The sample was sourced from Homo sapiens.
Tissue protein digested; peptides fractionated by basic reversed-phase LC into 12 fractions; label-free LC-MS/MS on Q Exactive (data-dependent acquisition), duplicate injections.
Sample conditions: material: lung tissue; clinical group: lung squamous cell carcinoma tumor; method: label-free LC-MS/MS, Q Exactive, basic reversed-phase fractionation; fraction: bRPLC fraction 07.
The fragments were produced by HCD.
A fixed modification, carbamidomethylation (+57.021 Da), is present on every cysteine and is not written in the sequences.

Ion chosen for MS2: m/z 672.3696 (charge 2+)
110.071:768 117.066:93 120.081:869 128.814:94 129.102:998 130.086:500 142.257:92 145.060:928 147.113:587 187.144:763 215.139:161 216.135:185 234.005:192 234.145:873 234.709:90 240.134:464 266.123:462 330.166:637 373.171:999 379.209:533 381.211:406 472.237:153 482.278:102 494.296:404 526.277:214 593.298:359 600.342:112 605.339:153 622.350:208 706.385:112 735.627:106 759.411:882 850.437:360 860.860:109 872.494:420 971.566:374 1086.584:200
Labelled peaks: y1 +K = 147.113 | y2 +S = 234.145 | y3 +F = 381.211 | y4 +I = 494.296 | y5 +Q = 622.350 | y6 +H = 759.411 | y7 +L = 872.494 | y8 +V = 971.566 | y9 +D = 1086.584 | y10++ +L = 600.342 | b1 +[Carbamyl]-T = 145.060 | b3 +LD = 373.171 | b4 +V = 472.237 | b7 +LHQ = 850.437 | y1-H2O = 129.102 | y1-NH3 = 130.086 | y2-H2O = 216.135 | b2-H2O = 240.134 | a1 = 117.066 | internal HQ = 266.123 | internal LHQ = 379.209 | internal HQIF = 526.277 | imm H = 110.071 | imm F = 120.081
Likeliest peptide: [Carbamyl]-TLDVLHQIFSK
Certainty: 99%
Calculated monoisotopic mass: 1342.7245 Da; Error: +0.1 ppm; Measured neutral mass: 1342.725 Da; Order not fixed by the main ion series: none